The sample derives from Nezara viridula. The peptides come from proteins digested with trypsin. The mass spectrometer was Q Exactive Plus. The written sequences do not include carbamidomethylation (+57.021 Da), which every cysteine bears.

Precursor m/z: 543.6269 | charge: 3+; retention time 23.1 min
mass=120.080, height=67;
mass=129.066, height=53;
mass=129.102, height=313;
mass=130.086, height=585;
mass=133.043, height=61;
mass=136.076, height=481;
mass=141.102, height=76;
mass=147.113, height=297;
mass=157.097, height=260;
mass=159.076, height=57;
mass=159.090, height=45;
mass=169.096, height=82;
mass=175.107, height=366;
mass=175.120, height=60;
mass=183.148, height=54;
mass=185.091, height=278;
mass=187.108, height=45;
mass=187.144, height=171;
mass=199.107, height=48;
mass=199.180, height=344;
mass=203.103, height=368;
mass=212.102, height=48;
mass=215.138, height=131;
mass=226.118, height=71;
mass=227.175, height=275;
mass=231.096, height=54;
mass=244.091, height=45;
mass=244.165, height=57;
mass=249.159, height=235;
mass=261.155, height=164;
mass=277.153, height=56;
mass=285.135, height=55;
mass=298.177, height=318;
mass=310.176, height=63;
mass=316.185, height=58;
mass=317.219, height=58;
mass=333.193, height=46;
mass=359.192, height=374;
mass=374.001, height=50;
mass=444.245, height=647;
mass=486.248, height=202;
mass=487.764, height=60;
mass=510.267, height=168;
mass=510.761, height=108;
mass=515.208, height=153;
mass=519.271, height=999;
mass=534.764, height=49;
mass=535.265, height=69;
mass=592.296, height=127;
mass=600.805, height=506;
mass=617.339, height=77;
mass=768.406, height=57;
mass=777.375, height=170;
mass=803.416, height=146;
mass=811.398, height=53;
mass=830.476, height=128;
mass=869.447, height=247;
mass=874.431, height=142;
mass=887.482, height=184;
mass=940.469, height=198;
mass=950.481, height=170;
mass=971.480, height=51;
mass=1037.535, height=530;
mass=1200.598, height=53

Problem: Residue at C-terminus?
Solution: Lysine, i.e. K.

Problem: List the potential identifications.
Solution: TTIIYPATEQHINK
Estimated confidence: 0.99

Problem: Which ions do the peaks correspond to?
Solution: y1 147.113; y2 261.155; y6 768.406; y7 869.447; y9 1037.535; y9 2+ 519.271; y10 1200.598; y10 2+ 600.805; b2 203.103; b3 316.185; y1-H2O 129.102; y1-NH3 130.086; y9-H2O 2+ 510.267; y9-NH3 2+ 510.761; b2-H2O 185.091; b3-H2O 298.177; a2 175.107; int. PA-CO 141.102; int. PA 169.096; int. TI-CO 187.144; int. II-CO 199.180; int. TI 215.138; int. II 227.175; int. TE 231.096; int. IY-CO 249.159; int. IY 277.153; immonium Y 136.076

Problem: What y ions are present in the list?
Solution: y1, y2, y6, y7, y9 and y10.

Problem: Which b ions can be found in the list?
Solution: b2 and b3.

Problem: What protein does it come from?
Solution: m7GpppX diphosphatase (NEZAVI_LOCUS236, A0A9P0H0J9), residues 137 to 150.